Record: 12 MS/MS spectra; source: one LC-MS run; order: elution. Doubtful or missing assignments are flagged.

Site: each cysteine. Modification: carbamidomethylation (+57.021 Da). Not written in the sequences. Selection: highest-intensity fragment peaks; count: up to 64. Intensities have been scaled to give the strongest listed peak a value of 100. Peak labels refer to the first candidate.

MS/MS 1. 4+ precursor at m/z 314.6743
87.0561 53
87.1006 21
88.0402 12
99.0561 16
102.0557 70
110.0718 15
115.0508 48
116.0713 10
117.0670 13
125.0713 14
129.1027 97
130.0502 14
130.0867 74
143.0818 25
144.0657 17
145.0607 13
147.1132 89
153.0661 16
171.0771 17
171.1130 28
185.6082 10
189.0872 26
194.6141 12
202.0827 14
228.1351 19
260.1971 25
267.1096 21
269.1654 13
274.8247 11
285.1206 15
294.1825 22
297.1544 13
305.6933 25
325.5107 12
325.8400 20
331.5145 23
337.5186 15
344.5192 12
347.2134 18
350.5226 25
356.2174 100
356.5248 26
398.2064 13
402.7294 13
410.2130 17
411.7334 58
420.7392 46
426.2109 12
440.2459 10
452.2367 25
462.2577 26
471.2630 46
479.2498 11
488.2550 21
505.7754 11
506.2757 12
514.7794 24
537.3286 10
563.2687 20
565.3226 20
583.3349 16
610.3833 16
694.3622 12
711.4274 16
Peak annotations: 87.0561 (int. GG-CO), 102.0557 (immonium E), 110.0718 (immonium H), 115.0508 (int. GG), 117.0670 (int. GS-CO), 129.1027 (y1-H2O), 130.0867 (y1-NH3), 145.0607 (int. GS), 147.1132 (y1), 171.0771 (int. ST-H2O), 171.1130 (b2), 189.0872 (int. ST), 202.0827 (int. GGS), 228.1351 (b3), 260.1971 (y2), 297.1544 (b4-H2O), 305.6933 (y5++), 347.2134 (y6-H2O++), 356.2174 (y6++), 398.2064 (b5-H2O), 411.7334 (y7-H2O++), 420.7392 (y7++), 452.2367 (int. TGRH), 462.2577 (y8-H2O++), 471.2630 (y8++), 505.7754 (y9-H2O++), 506.2757 (y9-H2O++ isotope), 514.7794 (y9++), 610.3833 (y5), 711.4274 (y6)
Match: IGGSTETGRHIK, 99%
From protein: Dolichyl-diphosphooligosaccharide--protein glycosyltransferase subunit STT3A (Stt3a, P46978)

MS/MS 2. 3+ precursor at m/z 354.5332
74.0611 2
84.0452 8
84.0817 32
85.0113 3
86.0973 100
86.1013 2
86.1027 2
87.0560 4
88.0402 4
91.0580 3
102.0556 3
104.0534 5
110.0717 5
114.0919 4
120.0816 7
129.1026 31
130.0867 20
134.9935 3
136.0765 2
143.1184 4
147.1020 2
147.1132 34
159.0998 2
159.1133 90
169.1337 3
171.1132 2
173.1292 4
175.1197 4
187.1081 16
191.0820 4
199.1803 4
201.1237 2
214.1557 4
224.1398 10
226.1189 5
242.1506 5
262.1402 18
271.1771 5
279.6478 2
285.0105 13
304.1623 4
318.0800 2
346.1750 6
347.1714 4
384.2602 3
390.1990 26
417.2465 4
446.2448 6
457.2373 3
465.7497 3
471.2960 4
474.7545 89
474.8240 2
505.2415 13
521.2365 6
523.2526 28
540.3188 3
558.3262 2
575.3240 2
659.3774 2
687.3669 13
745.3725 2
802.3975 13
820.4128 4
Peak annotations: no ion series assigned
Match: unidentified

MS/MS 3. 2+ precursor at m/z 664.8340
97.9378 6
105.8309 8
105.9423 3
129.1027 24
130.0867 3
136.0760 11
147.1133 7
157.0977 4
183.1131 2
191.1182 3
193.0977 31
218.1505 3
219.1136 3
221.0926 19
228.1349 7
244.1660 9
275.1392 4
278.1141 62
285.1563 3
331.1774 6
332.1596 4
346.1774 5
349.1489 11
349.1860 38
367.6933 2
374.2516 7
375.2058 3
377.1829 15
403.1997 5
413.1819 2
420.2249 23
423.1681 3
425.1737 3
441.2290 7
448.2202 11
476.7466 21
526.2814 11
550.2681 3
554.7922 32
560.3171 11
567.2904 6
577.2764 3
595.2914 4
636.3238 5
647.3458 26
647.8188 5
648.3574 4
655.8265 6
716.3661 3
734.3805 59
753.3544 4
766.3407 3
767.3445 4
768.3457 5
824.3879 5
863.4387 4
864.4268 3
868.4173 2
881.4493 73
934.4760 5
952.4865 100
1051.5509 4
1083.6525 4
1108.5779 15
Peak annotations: 129.1027 (y1-H2O), 130.0867 (y1-NH3), 136.0760 (immonium Y), 147.1133 (y1), 157.0977 (int. GV), 191.1182 (int. AF-CO), 193.0977 (a2), 218.1505 (y2), 219.1136 (int. AF), 221.0926 (b2), 228.1349 (int. GVA), 278.1141 (b3), 349.1860 (a4), 367.6933 (y7++), 374.2516 (y3), 375.2058 (int. GVAF), 377.1829 (b4), 420.2249 (a5), 441.2290 (y8++), 448.2202 (b5), 476.7466 (y9++), 526.2814 (y10++), 554.7922 (y11++), 560.3171 (y5), 567.2904 (a6), 577.2764 (b6-H2O), 595.2914 (b6), 636.3238 (y12++), 647.3458 (y6), 655.8265 (parent-H2O++), 716.3661 (y7-H2O), 734.3805 (y7), 863.4387 (y8-H2O), 864.4268 (y8-NH3), 881.4493 (y8), 934.4760 (y9-H2O), 952.4865 (y9), 1051.5509 (y10), 1108.5779 (y11)
Match: GYGVAFSSGERAK, 99%
From protein: Cytochrome P450 (Cyp2a5, Q91X75)

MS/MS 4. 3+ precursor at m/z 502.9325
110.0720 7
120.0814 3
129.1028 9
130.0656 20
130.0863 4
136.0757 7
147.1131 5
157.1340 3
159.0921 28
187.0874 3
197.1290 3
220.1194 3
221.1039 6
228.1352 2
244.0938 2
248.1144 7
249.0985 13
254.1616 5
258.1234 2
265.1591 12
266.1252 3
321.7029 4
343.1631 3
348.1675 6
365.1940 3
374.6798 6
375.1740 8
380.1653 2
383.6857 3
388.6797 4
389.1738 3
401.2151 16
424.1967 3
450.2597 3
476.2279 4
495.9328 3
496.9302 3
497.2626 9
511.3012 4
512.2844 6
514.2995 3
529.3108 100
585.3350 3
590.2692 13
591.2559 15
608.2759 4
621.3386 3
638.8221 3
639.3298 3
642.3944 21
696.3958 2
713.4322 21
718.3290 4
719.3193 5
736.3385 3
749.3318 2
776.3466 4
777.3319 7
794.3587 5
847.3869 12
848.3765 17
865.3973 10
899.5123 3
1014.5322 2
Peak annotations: 110.0720 (immonium H), 129.1028 (y1-H2O), 130.0863 (y1-NH3), 147.1131 (y1), 159.0921 (immonium W), 228.1352 (int. VQ), 244.0938 (int. QD), 248.1144 (b2-H2O), 249.0985 (b2-NH3), 254.1616 (int. PR), 258.1234 (int. WA), 265.1591 (y4++), 266.1252 (b2), 321.7029 (y5++), 343.1631 (int. VQD), 348.1675 (b3-NH3), 365.1940 (b3), 388.6797 (b6-H2O++), 389.1738 (b6-NH3++), 424.1967 (b7-H2O++), 450.2597 (y7++), 476.2279 (b4-NH3), 496.9302 (parent-H2O+++), 497.2626 (parent-NH3+++), 511.3012 (y4-H2O), 512.2844 (y4-NH3), 529.3108 (y4), 590.2692 (b5-H2O), 591.2559 (b5-NH3), 608.2759 (b5), 621.3386 (y10++), 642.3944 (y5), 713.4322 (y6), 776.3466 (b6-H2O), 777.3319 (b6-NH3), 794.3587 (b6), 847.3869 (b7-H2O), 848.3765 (b7-NH3), 865.3973 (b7), 899.5123 (y7), 1014.5322 (y8)
Match: QHVQDWAIPREK, 99%
From protein: L-gulonolactone oxidase (Gulo, P58710)

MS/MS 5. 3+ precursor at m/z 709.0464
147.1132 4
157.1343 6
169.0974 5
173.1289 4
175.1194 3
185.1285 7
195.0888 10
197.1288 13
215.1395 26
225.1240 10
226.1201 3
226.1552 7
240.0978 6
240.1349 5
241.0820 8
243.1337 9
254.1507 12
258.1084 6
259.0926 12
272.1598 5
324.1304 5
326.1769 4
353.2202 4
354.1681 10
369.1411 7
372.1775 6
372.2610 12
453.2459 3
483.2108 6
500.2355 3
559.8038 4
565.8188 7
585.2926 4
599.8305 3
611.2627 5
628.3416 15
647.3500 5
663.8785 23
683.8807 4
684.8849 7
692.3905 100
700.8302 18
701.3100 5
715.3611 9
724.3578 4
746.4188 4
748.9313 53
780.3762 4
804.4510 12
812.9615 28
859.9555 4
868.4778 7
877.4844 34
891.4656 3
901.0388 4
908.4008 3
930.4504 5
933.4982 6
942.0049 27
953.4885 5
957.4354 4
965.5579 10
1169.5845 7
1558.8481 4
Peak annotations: 147.1132 (y1), 197.1288 (int. PV), 215.1395 (a2), 225.1240 (b2-H2O), 240.0978 (int. EQ-H2O), 241.0820 (int. EE-H2O), 243.1337 (b2), 254.1507 (int. GPV), 258.1084 (int. EQ), 259.0926 (int. EE), 354.1681 (b3-H2O), 372.1775 (b3), 483.2108 (b4-H2O), 500.2355 (int. LEEQ), 565.8188 (y10++), 611.2627 (b5-H2O), 628.3416 (y17+++), 663.8785 (y12++), 683.8807 (y13-NH3++), 692.3905 (y13++), 724.3578 (b6-H2O), 748.9313 (y14++), 804.4510 (y15-NH3++), 812.9615 (y15++), 868.4778 (y16-H2O++), 877.4844 (y16++), 933.4982 (y17-NH3++), 942.0049 (y17++)
Match: ELEEQLGPVAEETRARLGK, 90%
From protein: Apolipoprotein E (Apoe, P08226)

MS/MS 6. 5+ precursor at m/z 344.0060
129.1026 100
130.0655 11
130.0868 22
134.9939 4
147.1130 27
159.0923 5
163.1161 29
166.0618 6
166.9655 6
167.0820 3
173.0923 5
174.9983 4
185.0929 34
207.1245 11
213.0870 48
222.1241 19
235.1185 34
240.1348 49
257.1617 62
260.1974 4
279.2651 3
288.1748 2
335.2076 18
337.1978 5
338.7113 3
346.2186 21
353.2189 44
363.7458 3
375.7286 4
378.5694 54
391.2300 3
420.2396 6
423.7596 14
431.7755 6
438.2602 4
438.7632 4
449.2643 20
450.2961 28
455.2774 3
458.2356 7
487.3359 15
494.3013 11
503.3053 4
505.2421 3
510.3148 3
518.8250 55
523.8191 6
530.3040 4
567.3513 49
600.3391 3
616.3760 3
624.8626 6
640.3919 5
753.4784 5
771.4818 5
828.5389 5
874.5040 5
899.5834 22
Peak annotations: 129.1026 (y1-H2O), 130.0868 (y1-NH3), 147.1130 (y1), 159.0923 (immonium W), 185.0929 (int. PD-CO), 207.1245 (int. PH-CO), 213.0870 (int. PD), 235.1185 (int. PH), 240.1348 (b2-H2O), 260.1974 (y2), 346.2186 (y8+++), 353.2189 (b3-H2O), 378.5694 (y9+++), 449.2643 (y11+++), 450.2961 (y7++), 510.3148 (y8-NH3++), 518.8250 (y8++), 567.3513 (y9++), 624.8626 (y10++), 828.5389 (y6), 899.5834 (y7)
Match: EKIPDPHALRLWLK, 99%
From protein: Oxaloacetate tautomerase FAHD1, mitochondrial (Fahd1, Q8R0F8)

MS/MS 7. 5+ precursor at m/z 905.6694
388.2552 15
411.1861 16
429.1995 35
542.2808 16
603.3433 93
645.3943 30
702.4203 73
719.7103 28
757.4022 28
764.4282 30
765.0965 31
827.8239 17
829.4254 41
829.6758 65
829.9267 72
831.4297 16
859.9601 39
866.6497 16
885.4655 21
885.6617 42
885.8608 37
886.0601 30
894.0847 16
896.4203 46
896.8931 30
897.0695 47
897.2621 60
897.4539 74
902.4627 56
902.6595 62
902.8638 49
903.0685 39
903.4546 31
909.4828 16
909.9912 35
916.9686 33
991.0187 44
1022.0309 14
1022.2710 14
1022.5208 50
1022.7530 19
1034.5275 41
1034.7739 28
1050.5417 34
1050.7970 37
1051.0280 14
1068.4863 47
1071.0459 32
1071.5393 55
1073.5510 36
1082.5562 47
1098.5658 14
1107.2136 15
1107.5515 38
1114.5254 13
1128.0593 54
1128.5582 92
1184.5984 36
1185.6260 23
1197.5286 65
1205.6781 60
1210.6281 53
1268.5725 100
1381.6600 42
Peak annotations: 603.3433 (y10++), 719.7103 (b19+++), 757.4022 (b20+++), 859.9601 (y14++), 909.4828 (y15++), 916.9686 (b16++), 991.0187 (y16++), 1022.5208 (b18++), 1071.0459 (y17++), 1071.5393 (y17++ isotope), 1107.2136 (b28+++), 1107.5515 (b28+++ isotope), 1128.0593 (y18++), 1128.5582 (y18++ isotope), 1184.5984 (y19++), 1205.6781 (y10), 1210.6281 (b10)
Match: TPQIQVYSRHPPENGKPNILNCYVTQFHPPHIEIQMLK, 90%
From protein: Beta-2-microglobulin (B2m, P01887)

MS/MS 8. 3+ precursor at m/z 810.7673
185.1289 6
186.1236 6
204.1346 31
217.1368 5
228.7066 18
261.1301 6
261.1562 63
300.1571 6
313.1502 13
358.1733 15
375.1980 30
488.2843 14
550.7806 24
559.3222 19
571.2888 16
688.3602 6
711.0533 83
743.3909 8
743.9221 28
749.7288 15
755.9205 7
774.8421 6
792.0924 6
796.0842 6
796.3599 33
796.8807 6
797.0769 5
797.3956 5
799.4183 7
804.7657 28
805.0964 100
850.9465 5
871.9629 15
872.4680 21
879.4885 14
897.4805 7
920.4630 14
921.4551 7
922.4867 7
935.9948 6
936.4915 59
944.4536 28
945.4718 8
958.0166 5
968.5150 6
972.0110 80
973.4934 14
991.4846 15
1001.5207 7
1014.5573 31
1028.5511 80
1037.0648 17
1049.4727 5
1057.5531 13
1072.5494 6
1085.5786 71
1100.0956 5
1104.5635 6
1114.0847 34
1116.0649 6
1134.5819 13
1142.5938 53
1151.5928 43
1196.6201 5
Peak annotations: 185.1289 (b2), 186.1236 (y2-H2O), 204.1346 (y2), 261.1562 (y3), 300.1571 (b3), 358.1733 (y4-NH3), 375.1980 (y4), 488.2843 (y5), 550.7806 (b9++), 559.3222 (y6), 688.3602 (y7), 711.0533 (y19+++), 743.9221 (y14++), 755.9205 (b13++), 804.7657 (parent-H2O+++), 805.0964 (parent-NH3+++), 871.9629 (b15++), 872.4680 (b15++ isotope), 879.4885 (y16++), 936.4915 (b16++), 944.4536 (b8), 972.0110 (b17++), 991.4846 (y10), 1028.5511 (b18++), 1057.5531 (y19-NH3++), 1085.5786 (b19++), 1104.5635 (y11), 1114.0847 (b20++), 1142.5938 (b21++), 1196.6201 (b10-NH3)
Match: LADLMERDRLLLATMEALNGGK, 99%
From protein: Aldehyde dehydrogenase 1A1 (Aldh1a1, P24549)

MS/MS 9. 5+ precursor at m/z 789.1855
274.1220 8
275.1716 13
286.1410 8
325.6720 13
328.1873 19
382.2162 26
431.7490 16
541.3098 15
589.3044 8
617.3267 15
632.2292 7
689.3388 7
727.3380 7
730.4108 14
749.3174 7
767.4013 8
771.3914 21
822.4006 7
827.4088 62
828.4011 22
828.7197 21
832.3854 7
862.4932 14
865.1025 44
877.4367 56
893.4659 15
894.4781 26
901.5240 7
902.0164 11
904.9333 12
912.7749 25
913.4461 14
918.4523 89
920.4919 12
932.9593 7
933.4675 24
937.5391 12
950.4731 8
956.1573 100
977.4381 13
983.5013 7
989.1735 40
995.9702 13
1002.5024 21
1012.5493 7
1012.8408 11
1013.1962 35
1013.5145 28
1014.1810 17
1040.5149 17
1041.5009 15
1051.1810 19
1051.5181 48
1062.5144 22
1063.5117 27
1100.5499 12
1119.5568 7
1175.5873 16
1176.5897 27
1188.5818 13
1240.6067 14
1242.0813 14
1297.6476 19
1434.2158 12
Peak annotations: 274.1220 (int. IC), 286.1410 (int. DAV), 328.1873 (b3), 541.3098 (y9++), 771.3914 (y13++), 827.4088 (y22+++), 865.1025 (y23+++), 877.4367 (y15++), 918.4523 (y24+++), 956.1573 (y25+++), 977.4381 (b10), 989.1735 (y26+++), 1002.5024 (y17++), 1012.8408 (y27+++), 1051.1810 (y28+++), 1051.5181 (y28+++ isotope), 1240.6067 (y22++)
Match: DVLSGDGFDAVICLGNSFAHLPDCKGDQSEHRLALK, 90%
From protein: Glycine N-methyltransferase (Gnmt, Q9QXF8)
Further peaks fit a co-eluting peptide: DGTTRTTSLELFM(ox)YLNEVAGK/3 at m/z 788.06, with 275.1716 (y3), 617.3267 (y6), 730.4108 (y7), 933.4675 (b9), 1040.5149 (y9), 1175.5873 (b11)

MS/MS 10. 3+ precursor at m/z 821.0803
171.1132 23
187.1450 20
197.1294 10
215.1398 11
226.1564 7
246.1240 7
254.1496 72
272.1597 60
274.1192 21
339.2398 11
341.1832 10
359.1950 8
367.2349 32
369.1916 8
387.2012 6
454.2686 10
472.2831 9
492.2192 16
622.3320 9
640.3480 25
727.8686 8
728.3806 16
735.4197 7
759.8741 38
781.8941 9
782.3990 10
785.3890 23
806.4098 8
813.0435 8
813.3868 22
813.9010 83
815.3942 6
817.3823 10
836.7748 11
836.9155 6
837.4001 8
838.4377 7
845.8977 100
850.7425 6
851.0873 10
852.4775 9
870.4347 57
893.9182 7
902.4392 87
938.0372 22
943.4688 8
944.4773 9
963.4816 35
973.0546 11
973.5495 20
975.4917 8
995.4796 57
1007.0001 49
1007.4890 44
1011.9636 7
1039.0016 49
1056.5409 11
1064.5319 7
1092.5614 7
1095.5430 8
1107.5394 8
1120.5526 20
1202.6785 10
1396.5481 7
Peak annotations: 171.1132 (b2), 187.1450 (int. LT-CO), 197.1294 (int. LT-H2O), 215.1398 (int. LT), 246.1240 (int. SW-CO), 254.1496 (b3-H2O), 272.1597 (b3), 274.1192 (int. SW), 359.1950 (y4-NH3), 367.2349 (b4-H2O), 369.1916 (int. LSW-H2O), 387.2012 (int. LSW), 454.2686 (b5-H2O), 472.2831 (b5), 640.3480 (b6-H2O), 759.8741 (y14++), 785.3890 (y15-CH4SO++), 806.4098 (y8-CH4SO), 813.9010 (y16-CH4SO++), 815.3942 (parent-NH3+++), 817.3823 (y15++), 837.4001 (y16-NH3++), 845.8977 (y16++), 893.9182 (y17-NH3++), 902.4392 (y17++), 943.4688 (y9-CH4SO), 944.4773 (y9-CH4SO isotope), 963.4816 (y18-CH4SO++), 995.4796 (y18++), 1007.0001 (y19-CH4SO++), 1039.0016 (y19++), 1095.5430 (y20++), 1120.5526 (y10)
Match: GLTLSWIGDGNNILHSIM(ox)M(ox)SAAK, 90%
From protein: Ornithine transcarbamylase, mitochondrial (Otc, P11725)

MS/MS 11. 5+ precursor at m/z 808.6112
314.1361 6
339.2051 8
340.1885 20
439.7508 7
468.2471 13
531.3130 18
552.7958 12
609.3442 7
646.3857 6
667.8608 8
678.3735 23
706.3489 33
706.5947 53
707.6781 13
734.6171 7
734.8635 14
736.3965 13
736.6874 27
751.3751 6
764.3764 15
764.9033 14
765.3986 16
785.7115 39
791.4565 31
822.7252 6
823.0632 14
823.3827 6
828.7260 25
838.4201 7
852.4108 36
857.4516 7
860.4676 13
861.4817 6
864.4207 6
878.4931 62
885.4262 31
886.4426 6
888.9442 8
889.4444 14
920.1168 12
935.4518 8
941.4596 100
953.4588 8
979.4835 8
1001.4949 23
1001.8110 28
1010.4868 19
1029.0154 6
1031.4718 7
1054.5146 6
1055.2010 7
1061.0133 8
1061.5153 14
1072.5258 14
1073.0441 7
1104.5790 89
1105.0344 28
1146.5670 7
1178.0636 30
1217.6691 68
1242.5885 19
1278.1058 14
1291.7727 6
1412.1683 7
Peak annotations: 314.1361 (int. SPE), 339.2051 (int. PAVA), 340.1885 (int. PEL), 439.7508 (b7++), 468.2471 (int. PAVAE), 552.7958 (b9++), 609.3442 (b10++), 667.8608 (y13++), 678.3735 (b5), 707.6781 (y20+++), 736.3965 (y14++), 736.6874 (y21+++), 764.9033 (y15++), 765.3986 (y15++ isotope), 785.7115 (y22+++), 791.4565 (b6), 828.7260 (y23+++), 838.4201 (y16++), 852.4108 (y24+++), 878.4931 (b7), 885.4262 (y25+++), 888.9442 (y17++), 889.4444 (y17++ isotope), 941.4596 (y27+++), 953.4588 (y18++), 1001.4949 (y19-H2O++), 1010.4868 (y19++), 1029.0154 (y20-CH4SO++), 1054.5146 (y30+++), 1061.0133 (y20++), 1061.5153 (y20++ isotope), 1104.5790 (b9), 1178.0636 (y22++), 1217.6691 (b10), 1242.5885 (y23++), 1278.1058 (y24++)
Match: FRLNFLSPELPAVAEFSTNETM(ox)GHSADRLAAAFAVSR, 99%
From protein: Trifunctional enzyme subunit beta, mitochondrial (Hadhb, Q99JY0)

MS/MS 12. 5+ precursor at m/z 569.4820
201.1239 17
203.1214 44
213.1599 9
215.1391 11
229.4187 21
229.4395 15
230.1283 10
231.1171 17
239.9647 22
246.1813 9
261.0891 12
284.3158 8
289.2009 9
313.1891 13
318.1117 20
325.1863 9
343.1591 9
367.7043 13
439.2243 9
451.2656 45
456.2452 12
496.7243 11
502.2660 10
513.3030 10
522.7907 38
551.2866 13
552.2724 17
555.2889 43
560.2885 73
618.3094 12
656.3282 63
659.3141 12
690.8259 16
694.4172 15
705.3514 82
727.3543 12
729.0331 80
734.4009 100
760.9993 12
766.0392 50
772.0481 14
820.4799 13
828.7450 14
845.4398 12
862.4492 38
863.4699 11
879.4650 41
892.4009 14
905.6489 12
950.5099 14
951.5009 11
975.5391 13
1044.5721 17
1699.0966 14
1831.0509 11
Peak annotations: 203.1214 (a2), 231.1171 (b2), 261.0891 (int. ME), 318.1117 (int. MEG), 367.7043 (y5++), 451.2656 (y3), 560.2885 (int. PWYL), 656.3282 (y15+++), 659.3141 (b6), 705.3514 (y16+++), 729.0331 (y17+++), 734.4009 (y5), 772.0481 (y18+++), 828.7450 (y20+++), 845.4398 (y6-NH3), 862.4492 (y6), 975.5391 (y7)
Match: VMEGLEAFDDLMRHSHIQPWYLR, 90%
From protein: Prostaglandin E synthase 2 (Ptges2, Q8BWM0)

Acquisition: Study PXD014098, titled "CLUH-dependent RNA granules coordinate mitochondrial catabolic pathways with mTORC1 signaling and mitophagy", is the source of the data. Sample: Mus musculus. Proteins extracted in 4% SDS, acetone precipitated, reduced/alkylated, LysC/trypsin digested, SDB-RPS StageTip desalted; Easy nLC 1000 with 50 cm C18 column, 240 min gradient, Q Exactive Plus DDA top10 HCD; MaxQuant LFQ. The digestion used trypsin. Fragmentation technique: HCD.